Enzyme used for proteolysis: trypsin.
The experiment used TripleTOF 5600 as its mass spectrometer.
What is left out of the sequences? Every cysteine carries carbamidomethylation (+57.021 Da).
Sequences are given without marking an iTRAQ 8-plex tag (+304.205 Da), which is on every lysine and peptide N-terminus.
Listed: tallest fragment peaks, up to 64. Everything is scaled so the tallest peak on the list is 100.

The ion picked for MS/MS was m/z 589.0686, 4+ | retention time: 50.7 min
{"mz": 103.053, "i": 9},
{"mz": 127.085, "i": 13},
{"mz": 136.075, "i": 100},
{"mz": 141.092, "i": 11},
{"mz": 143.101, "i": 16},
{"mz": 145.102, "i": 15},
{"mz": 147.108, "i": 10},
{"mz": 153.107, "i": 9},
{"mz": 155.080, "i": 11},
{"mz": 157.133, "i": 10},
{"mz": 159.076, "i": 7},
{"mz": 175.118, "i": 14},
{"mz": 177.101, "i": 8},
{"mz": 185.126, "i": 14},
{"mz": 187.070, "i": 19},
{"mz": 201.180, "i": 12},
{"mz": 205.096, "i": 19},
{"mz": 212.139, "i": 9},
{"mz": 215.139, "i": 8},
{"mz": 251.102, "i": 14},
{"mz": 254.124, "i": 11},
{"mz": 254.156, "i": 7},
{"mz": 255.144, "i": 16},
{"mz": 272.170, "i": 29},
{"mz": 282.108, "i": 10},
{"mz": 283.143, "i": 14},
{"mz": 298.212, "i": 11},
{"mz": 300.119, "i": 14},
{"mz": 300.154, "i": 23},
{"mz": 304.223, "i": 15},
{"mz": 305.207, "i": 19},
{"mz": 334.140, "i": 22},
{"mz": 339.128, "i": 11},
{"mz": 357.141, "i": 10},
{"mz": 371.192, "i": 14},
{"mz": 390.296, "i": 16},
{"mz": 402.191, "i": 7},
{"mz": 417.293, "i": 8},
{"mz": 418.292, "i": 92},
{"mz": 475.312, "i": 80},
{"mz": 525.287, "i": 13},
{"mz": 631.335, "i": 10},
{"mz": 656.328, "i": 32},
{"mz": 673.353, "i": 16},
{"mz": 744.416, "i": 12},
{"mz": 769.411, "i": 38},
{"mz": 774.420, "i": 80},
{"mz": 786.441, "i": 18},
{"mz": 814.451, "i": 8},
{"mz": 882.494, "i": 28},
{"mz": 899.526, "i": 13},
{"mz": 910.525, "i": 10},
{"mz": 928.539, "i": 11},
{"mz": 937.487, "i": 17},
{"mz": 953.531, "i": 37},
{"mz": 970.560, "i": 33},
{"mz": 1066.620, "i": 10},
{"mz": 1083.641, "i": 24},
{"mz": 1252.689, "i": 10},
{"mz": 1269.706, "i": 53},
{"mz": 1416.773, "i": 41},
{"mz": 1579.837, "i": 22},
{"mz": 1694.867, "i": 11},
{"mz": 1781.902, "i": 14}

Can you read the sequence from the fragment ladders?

The precursor is at m/z 589.0686, its charge is 4+, and its neutral mass is 2352.245 Da.

y ladder as read from the C-terminus, with water plus a proton (19.018) as the base:
y1 175.118: +156.100 = R
y2 272.170: +97.052 = P
y? 673.353: +401.183 = a gap, left open
y? 786.441: +113.088 = L/I
y? 899.526: +113.085 = L/I
y? 970.560: +71.034 = A
y? 1083.641: +113.081 = L/I
y? 1269.706: +186.065 = a gap consistent with W, or A + D, or E + G
y? 1416.773: +147.067 = F
y? 1579.837: +163.064 = Y
y? 1694.867: +115.030 = D
y? 1781.902: +87.035 = S
Intact peptide (MH+) less the final y ion: 571.35 = a gap, left open

Stepping through the b ions from the N-terminus, beginning from a proton (1.007):
b1 418.292: +417.285 = L/I with the terminal +304.21
b2 475.312: +57.020 = G
b? 774.420: +299.108 = a gap, left open
b? 937.487: +163.067 = Y

Joining the ladders at b 475.312 and y 1781.902: 97.05 = P

Together the steps give LGPSDYF[186.065]LALL[401.183]PR, with each open stretch written as its mass. Each L may be isoleucine.

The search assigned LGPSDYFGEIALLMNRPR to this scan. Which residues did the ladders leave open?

186.065 Da is GE, whose residues add up to 186.064.
401.183 Da is MNR, whose residues add up to 401.185.
Calculated mass 2352.257 Da; observed 2352.245 Da.

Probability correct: 99%
Peak assignments: 127.085 (internal GP-CO) | 136.075 (immonium Y) | 155.080 (internal GP) | 157.133 (internal IA-CO) | 159.076 (internal GE-CO) | 175.118 (y1) | 177.101 (internal FG-CO) | 185.126 (internal IA) | 187.070 (internal GE) | 205.096 (internal FG) | 255.144 (y2-NH3) | 272.170 (y2) | 282.108 (internal PSD-H2O) | 298.212 (internal IAL) | 300.119 (internal PSD) | 300.154 (internal GEI) | 334.140 (internal FGE) | 357.141 (internal GPSD) | 371.192 (internal GEIA) | 390.296 (a1) | 402.191 (internal MNR) | 418.292 (b1) | 475.312 (b2) | 525.287 (y4-NH3) | 656.328 (y5-NH3) | 673.353 (y5) | 769.411 (y6-NH3) | 774.420 (b5) | 786.441 (y6) | 882.494 (y7-NH3) | 899.526 (y7) | 937.487 (b6) | 953.531 (y8-NH3) | 970.560 (y8) | 1066.620 (y9-NH3) | 1083.641 (y9) | 1252.689 (y11-NH3) | 1269.706 (y11) | 1416.773 (y12) | 1579.837 (y13) | 1694.867 (y14) | 1781.902 (y15)